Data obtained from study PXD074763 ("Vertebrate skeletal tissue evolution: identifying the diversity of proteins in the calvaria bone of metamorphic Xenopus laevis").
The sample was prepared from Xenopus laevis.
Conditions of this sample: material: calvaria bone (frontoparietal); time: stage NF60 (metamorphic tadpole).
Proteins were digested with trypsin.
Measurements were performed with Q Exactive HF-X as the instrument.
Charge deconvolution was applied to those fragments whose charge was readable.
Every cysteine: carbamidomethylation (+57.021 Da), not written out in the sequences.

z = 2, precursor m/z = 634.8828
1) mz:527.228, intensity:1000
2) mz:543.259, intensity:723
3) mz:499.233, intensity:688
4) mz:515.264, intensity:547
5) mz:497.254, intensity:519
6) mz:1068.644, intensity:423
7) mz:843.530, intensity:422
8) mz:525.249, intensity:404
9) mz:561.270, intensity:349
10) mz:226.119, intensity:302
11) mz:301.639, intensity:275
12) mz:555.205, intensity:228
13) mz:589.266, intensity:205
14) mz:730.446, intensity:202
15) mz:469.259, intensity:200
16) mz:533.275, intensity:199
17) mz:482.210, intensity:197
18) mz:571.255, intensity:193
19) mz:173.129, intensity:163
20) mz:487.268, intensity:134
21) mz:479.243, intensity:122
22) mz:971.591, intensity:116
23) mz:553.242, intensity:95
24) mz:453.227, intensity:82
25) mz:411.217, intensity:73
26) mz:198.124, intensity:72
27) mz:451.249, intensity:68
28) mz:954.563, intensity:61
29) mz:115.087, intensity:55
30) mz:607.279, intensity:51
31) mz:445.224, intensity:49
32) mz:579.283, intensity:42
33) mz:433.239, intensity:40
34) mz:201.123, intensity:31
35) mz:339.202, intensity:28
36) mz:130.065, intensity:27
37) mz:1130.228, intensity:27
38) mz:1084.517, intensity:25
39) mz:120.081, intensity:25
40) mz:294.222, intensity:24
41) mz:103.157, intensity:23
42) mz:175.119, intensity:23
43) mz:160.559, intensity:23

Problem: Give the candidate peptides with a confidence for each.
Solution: {"SLPQLSELILR": "99%"}

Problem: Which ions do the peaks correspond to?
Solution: 173.129: a2; 175.119: y1; 201.123: b2; 730.446: y6; 843.530: y7; 954.563: y8-NH3; 971.591: y8; 1068.644: y9

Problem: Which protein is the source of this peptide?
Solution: LRRNT domain-containing protein (XELAEV_18017462mg, A0A974HSW3), residues 185 to 195.

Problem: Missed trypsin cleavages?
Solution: Zero missed sites.

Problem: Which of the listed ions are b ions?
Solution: b2.

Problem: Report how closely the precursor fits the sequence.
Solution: The m/z should be 634.8823 in theory, so the error is +0.8 ppm.